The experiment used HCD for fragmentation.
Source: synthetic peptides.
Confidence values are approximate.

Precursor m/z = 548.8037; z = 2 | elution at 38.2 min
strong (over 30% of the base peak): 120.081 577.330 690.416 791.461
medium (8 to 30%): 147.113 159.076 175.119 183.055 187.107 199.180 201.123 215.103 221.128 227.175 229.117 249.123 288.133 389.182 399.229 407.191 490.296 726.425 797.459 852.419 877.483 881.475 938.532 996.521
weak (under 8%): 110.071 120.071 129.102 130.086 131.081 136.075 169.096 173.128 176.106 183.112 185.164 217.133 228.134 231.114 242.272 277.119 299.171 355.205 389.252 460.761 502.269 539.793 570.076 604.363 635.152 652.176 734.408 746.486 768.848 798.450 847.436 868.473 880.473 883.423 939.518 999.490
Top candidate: GTFTLSTTLR
Certainty: confident
Modifications: none; Precursor mass error: +0.4 ppm; Explained intensity: 58%; Bonds covered: 7 of 9; Order not fixed by the main ion series: G1-T2, T8-L9
Matched peaks: 175.12 [y_1], 389.25 [y_3], 490.30 [y_4], 577.33 [y_5], 690.42 [y_6], 791.46 [y_7], 938.53 [y_8], 159.08 [b_2], 407.19 [b_4], 460.76 [y_8-H2O^2], 288.13 [b_3-H2O], 389.18 [b_4-H2O], 502.27 [b_5-H2O], 131.08 [a_2], 539.79 [precursor-H2O^2], 173.13 [LS-CO internal], 183.11 [LS-H2O internal], 201.12 [LS internal], 221.13 [TF-CO internal], 231.11 [TF-H2O internal], 249.12 [TF internal], 120.08 [imm(F)]